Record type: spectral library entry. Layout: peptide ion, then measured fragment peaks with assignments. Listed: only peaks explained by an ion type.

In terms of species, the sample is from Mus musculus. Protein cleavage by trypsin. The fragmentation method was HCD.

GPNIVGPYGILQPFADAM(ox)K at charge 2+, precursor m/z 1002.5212
<pre>
147.113|0.164 y1
155.081|0.212 b2
212.103|0.261 int(PN)
269.124|0.649 b3
354.213|1.000 a4
365.183|0.195 y3
382.207|0.702 b4
453.284|0.500 a5
464.251|0.408 b5-NH3
480.211|0.169 y4
481.278|0.491 b5
731.372|0.469 y7-CH4SO
795.371|0.998 y7
906.392|0.167 y8-NH3
1036.510|0.265 y9
1206.609|0.175 y11
1459.754|0.522 y14-CH4SO
1466.739|0.372 y13
1523.761|0.909 y14
1622.801|0.283 y15
</pre>
Match confidence: high

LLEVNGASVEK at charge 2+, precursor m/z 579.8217
<pre>
84.045|0.107 imm(E-H2O)
84.081|0.155 imm(K-NH3)
86.097|0.835 imm(L/I)
102.055|0.103 imm(E)
129.102|0.370 y1-H2O
130.086|0.129 y1-NH3
147.113|0.250 y1
199.180|1.000 a2
215.139|0.083 int(LE-CO)
227.175|0.463 b2
243.135|0.090 int(LE)
258.144|0.086 y2-H2O
276.155|0.069 y2
356.218|0.178 b3
462.256|0.124 y4
571.312|0.055 precursor-NH3^2
590.313|0.143 y6
704.356|0.278 y7
803.424|0.237 y8
914.451|0.072 y9-H2O
932.468|0.322 y9
1045.550|0.057 y10
</pre>
Match confidence: high

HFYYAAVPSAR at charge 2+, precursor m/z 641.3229
<pre>
110.071|1.000 imm(H)
120.081|0.290 imm(F)
136.076|0.497 imm(Y)
143.118|0.163 int(AV-CO)
171.113|0.098 int(AV)
175.119|0.531 y1
257.139|0.555 a2
285.133|0.571 b2
413.216|0.141 y4-NH3
430.185|0.233 b3-H2O
430.244|0.135 y4
632.312|0.277 precursor-H2O^2
671.376|0.198 y7
834.450|0.259 y8
997.509|0.496 y9
1144.563|0.159 y10
</pre>
Match confidence: high

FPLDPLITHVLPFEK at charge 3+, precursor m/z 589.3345
<pre>
129.102|0.212 y1-H2O
130.086|0.258 y1-NH3
147.113|0.327 y1
183.149|0.798 int(PL-CO)
211.144|0.554 int(PL)
217.134|0.546 a2
245.128|0.423 b2
258.145|0.212 y2-H2O
276.156|0.187 y2
324.227|0.103 int(PLI)
326.171|0.844 int(PLD)
338.183|0.117 int(THV)
374.171|0.192 int(PFE)
423.224|0.116 y3
435.247|0.207 y7^2
439.255|0.131 int(LDPL)
451.268|0.117 int(ITHV)
473.238|0.203 b4
485.774|0.143 y8^2
520.276|1.000 y4
536.308|0.126 int(PLDPL)
540.311|0.518 y14^3
542.309|0.130 y9^2
633.358|0.425 y5
647.381|0.900 y11^2
661.406|0.151 int(PLITHV)
683.372|0.097 b6
704.897|0.360 y12^2
732.429|0.343 y6
761.437|0.183 y13^2
809.964|0.129 y14^2
869.488|0.320 y7
970.537|0.477 y8
1083.622|0.196 y9
1293.759|0.130 y11
</pre>
Match confidence: high

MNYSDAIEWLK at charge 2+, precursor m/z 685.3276
<pre>
104.053|0.891 imm(M)
129.102|0.679 y1-H2O
130.086|0.239 y1-NH3
136.075|0.923 imm(Y)
147.113|0.628 y1
159.092|0.205 imm(W)
246.090|1.000 b2
260.197|0.207 y2
446.276|0.469 y3
575.319|0.301 y4
759.436|0.236 y6
874.469|0.355 y7
961.495|0.641 y8
1124.562|0.307 y9
</pre>
Match confidence: high